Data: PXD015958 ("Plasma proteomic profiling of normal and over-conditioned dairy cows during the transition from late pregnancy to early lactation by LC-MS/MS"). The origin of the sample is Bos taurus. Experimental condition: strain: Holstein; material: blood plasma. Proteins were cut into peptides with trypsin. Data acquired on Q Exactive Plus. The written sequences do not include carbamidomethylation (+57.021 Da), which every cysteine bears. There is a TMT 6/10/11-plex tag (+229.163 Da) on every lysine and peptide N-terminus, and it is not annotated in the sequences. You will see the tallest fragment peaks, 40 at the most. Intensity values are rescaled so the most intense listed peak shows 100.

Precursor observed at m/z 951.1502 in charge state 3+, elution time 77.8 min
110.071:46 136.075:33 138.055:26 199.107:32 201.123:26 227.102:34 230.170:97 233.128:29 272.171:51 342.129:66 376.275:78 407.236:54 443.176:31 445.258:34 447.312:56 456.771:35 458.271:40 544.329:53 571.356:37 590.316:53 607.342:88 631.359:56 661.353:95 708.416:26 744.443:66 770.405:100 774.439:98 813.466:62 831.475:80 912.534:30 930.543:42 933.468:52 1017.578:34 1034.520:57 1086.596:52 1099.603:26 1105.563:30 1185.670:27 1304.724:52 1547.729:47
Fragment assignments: [(376.275, "y1+ +K"), (447.312, "y2+ +A"), (607.342, "y3+ +C"), (770.405, "y4+ +Y"), (933.468, "y5+ +Y"), (1034.520, "y6+ +T"), (1547.729, "y11+"), (445.258, "b2+ +SQ"), (544.329, "b3+ +V"), (631.359, "b4+ +S"), (744.443, "b5+ +L"), (831.475, "b6+ +S"), (930.543, "b7+ +V"), (1017.578, "b8+ +S"), (1304.724, "b11+ +SVT"), (590.316, "y3-NH3+"), (813.466, "b6-H2O+"), (912.534, "b7-H2O+"), (1086.596, "b9-H2O+"), (1185.670, "b10-H2O+"), (199.107, "int TP"), (201.123, "int SL"), (227.102, "int PE"), (342.129, "int PED"), (443.176, "int TPED"), (136.075, "Y immonium"), (230.170, "intact tag")]
Peptide matches:
- SQVSLSVSSVTPEDTATYYCAK - 99%
Formula: C118[13C]8H201N27[15N]2O43S; Precursor error: -2.6 ppm; Cleavages seen: 14 of 21